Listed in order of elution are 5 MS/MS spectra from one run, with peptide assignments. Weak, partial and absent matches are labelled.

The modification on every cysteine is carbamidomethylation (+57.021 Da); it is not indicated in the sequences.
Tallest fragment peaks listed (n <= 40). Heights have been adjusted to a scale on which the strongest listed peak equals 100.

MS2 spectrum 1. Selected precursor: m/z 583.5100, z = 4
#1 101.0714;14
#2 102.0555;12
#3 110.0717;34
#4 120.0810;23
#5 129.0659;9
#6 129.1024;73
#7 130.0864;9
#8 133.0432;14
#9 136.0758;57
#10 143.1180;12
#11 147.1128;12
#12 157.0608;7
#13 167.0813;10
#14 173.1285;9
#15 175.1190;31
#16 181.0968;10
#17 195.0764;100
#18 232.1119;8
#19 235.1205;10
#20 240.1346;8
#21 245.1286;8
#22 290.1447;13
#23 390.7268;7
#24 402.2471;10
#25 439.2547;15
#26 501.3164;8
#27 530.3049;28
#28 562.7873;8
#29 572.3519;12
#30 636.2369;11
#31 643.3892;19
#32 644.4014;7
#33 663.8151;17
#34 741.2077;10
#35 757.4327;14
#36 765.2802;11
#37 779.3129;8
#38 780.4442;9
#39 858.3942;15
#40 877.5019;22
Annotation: 175.1190 is y1 | 530.3049 is y5 | 643.3892 is y6 | 780.4442 is y7 | 390.7268 is y7 2+ | 877.5019 is y8 | 439.2547 is y8 2+ | 562.7873 is y10 2+ | 663.8151 is y12 2+ | 102.0555 is imm. E | 110.0717 is imm. H | 133.0432 is imm. C(cam)
Sequence: (carb)-Q(deam)MEKDETVSDCSPHIANIGR
Estimated probability: 60%
Next best: (carb)-QMEKDETVSDCSPHIANIGR via the M+1 peak 30%

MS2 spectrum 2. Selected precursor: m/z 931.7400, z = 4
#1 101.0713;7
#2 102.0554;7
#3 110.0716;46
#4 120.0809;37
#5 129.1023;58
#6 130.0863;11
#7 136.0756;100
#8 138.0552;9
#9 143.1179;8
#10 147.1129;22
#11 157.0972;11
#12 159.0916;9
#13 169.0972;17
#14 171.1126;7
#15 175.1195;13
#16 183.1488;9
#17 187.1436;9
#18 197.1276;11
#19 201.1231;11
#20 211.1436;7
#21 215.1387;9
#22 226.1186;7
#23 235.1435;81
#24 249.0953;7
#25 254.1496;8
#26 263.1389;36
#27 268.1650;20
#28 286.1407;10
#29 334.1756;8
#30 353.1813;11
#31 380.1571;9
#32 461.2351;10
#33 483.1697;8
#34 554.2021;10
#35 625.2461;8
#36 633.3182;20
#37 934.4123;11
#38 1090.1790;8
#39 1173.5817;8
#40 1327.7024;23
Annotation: 147.1129 is y1 | 461.2351 is y4 | 633.3182 is y6 | 1327.7024 is y23 2+ | 263.1389 is b2 | 334.1756 is b3 | 129.1023 is y1-H2O | 130.0863 is y1-NH3 | 235.1435 is a2 | 143.1179 is internal-VA-CO | 157.0972 is internal-GV | 171.1126 is internal-VA | 183.1488 is internal-PL-CO | 187.1436 is internal-TL-CO | 197.1276 is internal-TL-H2O | 211.1436 is internal-PL | 215.1387 is internal-TL | 268.1650 is internal-GPI | 286.1407 is internal-GVE | 101.0713 is imm. Q | 102.0554 is imm. E | 110.0716 is imm. H | 120.0809 is imm. F | 136.0756 is imm. Y | 159.0916 is imm. W
Sequence: YVATLGVEVHPLVFHTNRGPIKFNVWDTAGQEK via the M+1 peak
Estimated probability: 30%
Next best: YVATLGVEVHPLVFHTNRGPIKFN(deam)VWDTAGQEK 15%; YVATLGVEVHPLVFHTN(deam)RGPIKFNVWDTAGQEK 10%

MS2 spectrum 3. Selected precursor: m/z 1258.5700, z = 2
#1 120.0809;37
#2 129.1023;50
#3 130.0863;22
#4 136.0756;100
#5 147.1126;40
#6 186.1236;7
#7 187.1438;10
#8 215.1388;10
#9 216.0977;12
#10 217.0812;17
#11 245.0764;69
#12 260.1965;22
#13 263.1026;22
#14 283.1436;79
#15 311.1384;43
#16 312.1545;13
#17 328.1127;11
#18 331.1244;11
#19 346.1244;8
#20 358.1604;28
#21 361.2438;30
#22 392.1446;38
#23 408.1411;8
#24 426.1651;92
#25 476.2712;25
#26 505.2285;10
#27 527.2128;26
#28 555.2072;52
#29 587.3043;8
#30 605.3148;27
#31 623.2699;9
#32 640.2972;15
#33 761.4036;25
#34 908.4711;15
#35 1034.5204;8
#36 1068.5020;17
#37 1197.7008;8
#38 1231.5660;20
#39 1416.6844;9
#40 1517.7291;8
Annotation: 147.1126 is y1 | 260.1965 is y2 | 361.2438 is y3 | 476.2712 is y4 | 605.3148 is y5 | 761.4036 is y7 | 908.4711 is y8 | 1068.5020 is y9 | 1231.5660 is y10 | 1416.6844 is y12 | 1517.7291 is y13 | 311.1384 is b2 | 426.1651 is b3 | 555.2072 is b4 | 129.1023 is y1-H2O | 130.0863 is y1-NH3 | 587.3043 is y5-H2O | 283.1436 is a2 | 527.2128 is a4 | 186.1236 is internal-GK | 187.1438 is internal-TL-CO | 215.1388 is internal-TL | 216.0977 is internal-SQ | 217.0812 is internal-DT | 245.0764 is internal-DE | 263.1026 is internal-FD | 328.1127 is internal-EDT-H2O | 331.1244 is internal-SQD | 346.1244 is internal-EDT | 358.1604 is internal-DEI | 392.1446 is internal-FDE | 505.2285 is internal-FDEI | 120.0809 is imm. F | 136.0756 is imm. Y
Sequence: YFDEISQDTGKYCFGVEDTLK via the M+1 peak
Estimated probability: 85%
Residues the ladder does not order: Y1-F2, I5-D8, G10-K11, G15-V16

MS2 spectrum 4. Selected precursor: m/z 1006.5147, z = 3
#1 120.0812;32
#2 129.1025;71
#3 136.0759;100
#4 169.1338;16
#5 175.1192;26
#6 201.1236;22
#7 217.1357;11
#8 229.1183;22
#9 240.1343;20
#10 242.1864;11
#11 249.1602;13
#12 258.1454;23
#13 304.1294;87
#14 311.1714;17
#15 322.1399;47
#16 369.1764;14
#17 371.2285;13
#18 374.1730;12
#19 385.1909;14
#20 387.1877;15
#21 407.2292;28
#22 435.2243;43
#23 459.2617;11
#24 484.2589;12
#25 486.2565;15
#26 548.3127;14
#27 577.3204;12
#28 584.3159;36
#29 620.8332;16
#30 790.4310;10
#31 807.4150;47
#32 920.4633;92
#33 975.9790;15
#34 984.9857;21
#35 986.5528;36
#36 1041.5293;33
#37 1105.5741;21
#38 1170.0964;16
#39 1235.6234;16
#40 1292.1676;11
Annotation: 175.1192 is y1 | 584.3159 is y6 | 620.8332 is y11 2+ | 807.4150 is y14 2+ | 920.4633 is y16 2+ | 984.9857 is y17 2+ | 1041.5293 is y18 2+ | 1105.5741 is y19 2+ | 1170.0964 is y20 2+ | 1235.6234 is y21 2+ | 1292.1676 is y22 2+ | 322.1399 is b3 | 435.2243 is b4 | 548.3127 is b5 | 975.9790 is y17-H2O 2+ | 304.1294 is b3-H2O | 407.2292 is a4 | 240.1343 is internal-EK-H2O | 242.1864 is internal-KI | 258.1454 is internal-EK | 371.2285 is internal-EKI | 374.1730 is internal-LME | 120.0812 is imm. F | 136.0759 is imm. Y
Sequence: ASYILMEKIEPEPFENCLLRPGSPAR
Estimated probability: 90%
Residues the ladder does not order: A1-Y3, P11-E12, P13-E15, N16-R20, P21-A25

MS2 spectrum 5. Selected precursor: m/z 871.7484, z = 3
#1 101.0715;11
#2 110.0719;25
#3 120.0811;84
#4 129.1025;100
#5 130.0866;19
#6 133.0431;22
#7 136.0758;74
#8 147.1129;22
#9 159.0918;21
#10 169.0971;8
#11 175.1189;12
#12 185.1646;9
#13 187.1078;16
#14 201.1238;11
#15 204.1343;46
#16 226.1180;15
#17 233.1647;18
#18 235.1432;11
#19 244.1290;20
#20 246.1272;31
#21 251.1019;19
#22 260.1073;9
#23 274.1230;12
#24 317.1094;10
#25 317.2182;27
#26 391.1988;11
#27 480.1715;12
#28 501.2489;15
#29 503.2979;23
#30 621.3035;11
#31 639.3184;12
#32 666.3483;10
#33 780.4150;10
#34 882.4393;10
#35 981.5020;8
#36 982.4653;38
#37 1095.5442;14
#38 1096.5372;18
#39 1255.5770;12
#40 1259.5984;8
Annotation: 147.1129 is y1 | 204.1343 is y2 | 317.2182 is y3 | 503.2979 is y4 | 780.4150 is y6 | 982.4653 is y8 | 1095.5442 is y9 | 1255.5770 is y10 | 244.1290 is b2 | 639.3184 is b5 | 882.4393 is b7 | 981.5020 is b8 | 1096.5372 is b9 | 1259.5984 is b10 | 129.1025 is y1-H2O | 130.0866 is y1-NH3 | 187.1078 is y2-NH3 | 226.1180 is b2-H2O | 621.3035 is b5-H2O | 201.1238 is internal-IS | 246.1272 is internal-CI-CO | 260.1073 is internal-VC | 274.1230 is internal-CI | 317.1094 is internal-SDN | 391.1988 is internal-FKD | 480.1715 is internal-SDNY | 120.0811 is imm. F | 133.0431 is imm. C(cam) | 136.0758 is imm. Y | 159.0918 is imm. W
Sequence: KDTFFKDVDYVCISDNYWLGK
Estimated probability: 99%
Residues the ladder does not order: K1-D2, T3-F5, K6-D7, S14-D15, N16-Y17

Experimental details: The sample is from Homo sapiens. Cultured ZR-75-1 cells fractionated into cytoplasmic fraction, proteins digested with trypsin, label-free LC-MS/MS on a Q Exactive; duplicate injections per sample. Experimental condition: strain: ZR-75-1; material: cultured breast cancer cells; health: breast carcinoma cell line; method: label-free LC-MS/MS, Q Exactive. Digest: trypsin. For these spectra the fragmentation method was HCD.